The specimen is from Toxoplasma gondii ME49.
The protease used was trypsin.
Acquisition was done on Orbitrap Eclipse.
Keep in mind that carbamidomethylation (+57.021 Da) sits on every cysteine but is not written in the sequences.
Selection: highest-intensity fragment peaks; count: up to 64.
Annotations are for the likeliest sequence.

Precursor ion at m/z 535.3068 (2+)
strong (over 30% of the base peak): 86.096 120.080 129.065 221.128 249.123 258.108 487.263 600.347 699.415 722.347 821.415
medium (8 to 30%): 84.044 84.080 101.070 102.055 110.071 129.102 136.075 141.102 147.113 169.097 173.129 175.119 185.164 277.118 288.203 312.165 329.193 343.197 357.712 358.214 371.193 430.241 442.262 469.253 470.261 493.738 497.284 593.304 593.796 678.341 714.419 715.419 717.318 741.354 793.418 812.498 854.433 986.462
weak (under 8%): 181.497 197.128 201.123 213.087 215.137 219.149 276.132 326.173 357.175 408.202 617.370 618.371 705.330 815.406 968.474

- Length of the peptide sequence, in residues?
  A total of 11 residues.

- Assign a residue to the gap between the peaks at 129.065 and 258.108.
  The gap is 129.043, which matches glutamate (E), residue mass 129.043.

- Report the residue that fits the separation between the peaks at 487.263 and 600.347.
  Spacing 113.084 -> leucine or isoleucine (L/I), residue mass 113.084.

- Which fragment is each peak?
  175.119 y1 | 329.193 y3 | 430.241 y4 | 487.263 y5 | 600.347 y6 | 699.415 y7 | 812.498 y8 | 129.065 b2 | 258.108 b3 | 371.193 b4 | 470.261 b5 | 312.165 y3-NH3 | 469.253 y5-H2O | 101.070 a2 | 343.197 a4 | 84.044 immonium E-H2O | 86.096 immonium L/I | 102.055 immonium E

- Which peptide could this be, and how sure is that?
  GAEIVIGTPGR
Certainty: 0.99

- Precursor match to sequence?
  The m/z should be 535.3037 in theory, so the error is +5.9 ppm.

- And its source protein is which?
  RNA helicase (TGME49_298020, S8GUE5), residues 863 to 873.

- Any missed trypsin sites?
  Missed cleavages: none.